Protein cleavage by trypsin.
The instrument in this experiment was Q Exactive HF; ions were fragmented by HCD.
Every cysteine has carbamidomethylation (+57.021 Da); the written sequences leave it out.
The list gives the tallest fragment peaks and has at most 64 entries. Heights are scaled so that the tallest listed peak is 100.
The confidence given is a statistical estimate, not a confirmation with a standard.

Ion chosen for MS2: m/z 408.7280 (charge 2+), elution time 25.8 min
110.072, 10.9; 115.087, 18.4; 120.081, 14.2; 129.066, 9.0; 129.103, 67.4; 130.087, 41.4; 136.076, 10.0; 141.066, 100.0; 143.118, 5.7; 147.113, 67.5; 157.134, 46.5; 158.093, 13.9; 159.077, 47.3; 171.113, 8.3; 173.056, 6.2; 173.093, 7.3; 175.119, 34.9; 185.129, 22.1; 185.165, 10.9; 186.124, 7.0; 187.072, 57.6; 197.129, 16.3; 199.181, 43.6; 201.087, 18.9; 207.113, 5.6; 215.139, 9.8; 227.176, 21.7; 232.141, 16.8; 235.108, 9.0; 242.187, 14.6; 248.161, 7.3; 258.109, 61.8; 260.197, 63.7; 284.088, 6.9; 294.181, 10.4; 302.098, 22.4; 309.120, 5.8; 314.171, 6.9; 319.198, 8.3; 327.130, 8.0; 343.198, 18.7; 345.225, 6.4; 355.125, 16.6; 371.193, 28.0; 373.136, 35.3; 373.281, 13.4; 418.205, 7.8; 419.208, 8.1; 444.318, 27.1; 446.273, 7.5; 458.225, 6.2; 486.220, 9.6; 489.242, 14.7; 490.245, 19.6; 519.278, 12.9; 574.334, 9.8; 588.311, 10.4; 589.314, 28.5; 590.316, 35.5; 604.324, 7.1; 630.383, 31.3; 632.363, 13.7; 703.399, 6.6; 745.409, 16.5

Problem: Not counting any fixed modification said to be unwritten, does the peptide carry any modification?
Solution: No.

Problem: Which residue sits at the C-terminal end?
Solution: K (lysine).

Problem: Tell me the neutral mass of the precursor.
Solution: 815.441 Da, the result of (m/z minus 1.00728) times 2.

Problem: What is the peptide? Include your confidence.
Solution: ADGEAILK (confident)

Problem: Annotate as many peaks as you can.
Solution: 129.103 is y1-H2O+; 130.087 is y1-NH3+; 147.113 is y1+; 159.077 is a2+; 187.072 is b2+; 242.187 is y2-H2O+; 258.109 is int. GEA; 260.197 is y2+; 284.088 is int. DGE-H2O; 302.098 is int. DGE; 314.171 is int. EAI; 355.125 is b4-H2O+; 371.193 is int. GEAI; 373.136 is b4+; 373.281 is y3+; 444.318 is y4+; 630.383 is y6+; 745.409 is y7+

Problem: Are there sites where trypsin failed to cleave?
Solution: No, none.

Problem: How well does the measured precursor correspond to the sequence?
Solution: Theory gives m/z 408.7267; the error is then +3.1 ppm.

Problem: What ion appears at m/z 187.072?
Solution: That's b2+ at m/z 187.072, in other words the first 2 residues (AD), charge 1+.